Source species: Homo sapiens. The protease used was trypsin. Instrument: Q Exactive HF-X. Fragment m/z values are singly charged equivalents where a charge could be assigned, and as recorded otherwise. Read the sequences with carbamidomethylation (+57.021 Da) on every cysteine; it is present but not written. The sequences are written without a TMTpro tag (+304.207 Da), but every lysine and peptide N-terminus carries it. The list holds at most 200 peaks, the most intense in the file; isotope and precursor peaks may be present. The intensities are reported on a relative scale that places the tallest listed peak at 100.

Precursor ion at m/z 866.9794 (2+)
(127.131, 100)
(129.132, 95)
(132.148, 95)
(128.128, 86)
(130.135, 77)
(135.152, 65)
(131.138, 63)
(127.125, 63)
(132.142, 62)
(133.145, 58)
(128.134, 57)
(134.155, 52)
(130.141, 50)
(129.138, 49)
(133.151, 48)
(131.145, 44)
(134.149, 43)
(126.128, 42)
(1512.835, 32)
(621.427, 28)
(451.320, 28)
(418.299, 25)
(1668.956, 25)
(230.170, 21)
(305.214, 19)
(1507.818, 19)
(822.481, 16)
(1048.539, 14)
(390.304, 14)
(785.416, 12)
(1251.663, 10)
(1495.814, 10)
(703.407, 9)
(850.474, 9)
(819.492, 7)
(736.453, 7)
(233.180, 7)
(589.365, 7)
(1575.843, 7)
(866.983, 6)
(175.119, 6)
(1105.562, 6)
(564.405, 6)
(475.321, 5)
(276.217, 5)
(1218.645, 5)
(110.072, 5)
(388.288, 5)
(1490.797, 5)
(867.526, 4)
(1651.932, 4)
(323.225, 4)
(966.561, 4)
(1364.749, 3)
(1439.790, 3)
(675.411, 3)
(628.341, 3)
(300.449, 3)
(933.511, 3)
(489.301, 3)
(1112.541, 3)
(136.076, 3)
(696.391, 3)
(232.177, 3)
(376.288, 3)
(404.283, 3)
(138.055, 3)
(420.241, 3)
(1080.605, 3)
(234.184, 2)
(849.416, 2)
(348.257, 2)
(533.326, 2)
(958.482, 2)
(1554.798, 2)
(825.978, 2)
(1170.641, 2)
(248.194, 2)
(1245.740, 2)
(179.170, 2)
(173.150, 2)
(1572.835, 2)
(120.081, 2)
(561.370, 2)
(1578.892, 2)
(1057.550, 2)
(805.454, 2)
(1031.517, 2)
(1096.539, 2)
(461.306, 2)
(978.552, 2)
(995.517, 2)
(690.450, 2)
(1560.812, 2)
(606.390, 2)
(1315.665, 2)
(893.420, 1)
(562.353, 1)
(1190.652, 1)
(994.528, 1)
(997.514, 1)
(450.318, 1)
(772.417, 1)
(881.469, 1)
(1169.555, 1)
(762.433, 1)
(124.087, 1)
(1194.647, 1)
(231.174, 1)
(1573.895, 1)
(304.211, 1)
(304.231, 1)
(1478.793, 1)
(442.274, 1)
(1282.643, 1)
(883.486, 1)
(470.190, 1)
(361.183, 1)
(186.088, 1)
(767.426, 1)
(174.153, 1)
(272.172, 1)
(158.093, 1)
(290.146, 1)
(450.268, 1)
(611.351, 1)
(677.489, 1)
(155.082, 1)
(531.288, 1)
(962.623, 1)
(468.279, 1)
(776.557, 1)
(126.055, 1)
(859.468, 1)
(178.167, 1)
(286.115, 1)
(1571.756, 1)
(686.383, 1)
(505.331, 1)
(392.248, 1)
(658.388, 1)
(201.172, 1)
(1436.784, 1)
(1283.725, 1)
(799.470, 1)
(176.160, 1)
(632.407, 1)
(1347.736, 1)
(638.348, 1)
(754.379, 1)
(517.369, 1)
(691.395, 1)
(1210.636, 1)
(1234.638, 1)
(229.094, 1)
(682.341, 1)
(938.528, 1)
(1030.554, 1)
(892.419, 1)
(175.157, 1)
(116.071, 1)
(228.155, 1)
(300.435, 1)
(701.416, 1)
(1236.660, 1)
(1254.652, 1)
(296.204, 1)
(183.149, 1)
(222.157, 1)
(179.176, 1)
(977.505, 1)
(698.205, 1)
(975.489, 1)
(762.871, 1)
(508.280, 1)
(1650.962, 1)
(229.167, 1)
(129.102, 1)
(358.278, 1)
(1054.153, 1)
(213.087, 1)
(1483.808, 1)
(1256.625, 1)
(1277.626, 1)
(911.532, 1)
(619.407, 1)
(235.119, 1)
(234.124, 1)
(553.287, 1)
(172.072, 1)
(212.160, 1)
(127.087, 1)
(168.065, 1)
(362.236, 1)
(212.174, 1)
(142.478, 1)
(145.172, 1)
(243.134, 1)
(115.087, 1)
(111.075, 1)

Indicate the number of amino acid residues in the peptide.
The peptide is 10 residues long.

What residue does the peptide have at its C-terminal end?
K = lysine.

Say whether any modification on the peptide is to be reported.
Yes, it carries oxidation on M6.

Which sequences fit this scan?
- IGNNFM(ox)DGLK (99%)

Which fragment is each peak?
y1 +K (451.32); y2 +L (564.41); y3 +G (621.43); y4 +D (736.45); y5 +M(ox) (883.49); y6 +F (1030.55); y9 +GNN (1315.67); b1 +I (418.30); b2 +G (475.32); b3 +N (589.37); b4 +N (703.41); b5 +F (850.47); b6 +M(ox) (997.51); b7 +D (1112.54); b8 +G (1169.56); b9 +L (1282.64); y5-CH4SO (819.49); y6-CH4SO (966.56); y7-CH4SO (1080.61); y8-CH4SO (1194.65); y9-CH4SO (1251.66); b4-NH3 (686.38); b6-CH4SO (933.51); b7-CH4SO (1048.54); b8-CH4SO (1105.56); b9-CH4SO (1218.65); a1 (390.30); a3 (561.37); a4 (675.41); a5 (822.48); a9 (1254.65); precursor 2+ (866.98); int. GNN (286.12); immonium F (120.08); whole tag (305.21); reporter (126.13); reporter (127.13); reporter (127.13); reporter (128.13); reporter (128.13); reporter (129.13); reporter (129.14); reporter (130.14); reporter (130.14); reporter (131.14); reporter (131.15); reporter (132.14); reporter (132.15); reporter (133.15); reporter (133.15); reporter (134.15); reporter (134.16); reporter (135.15)

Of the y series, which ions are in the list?
y1, y2, y3, y4, y5, y6 and y9.

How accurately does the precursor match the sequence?
With a calculated m/z of 866.9810, the error comes to -1.9 ppm.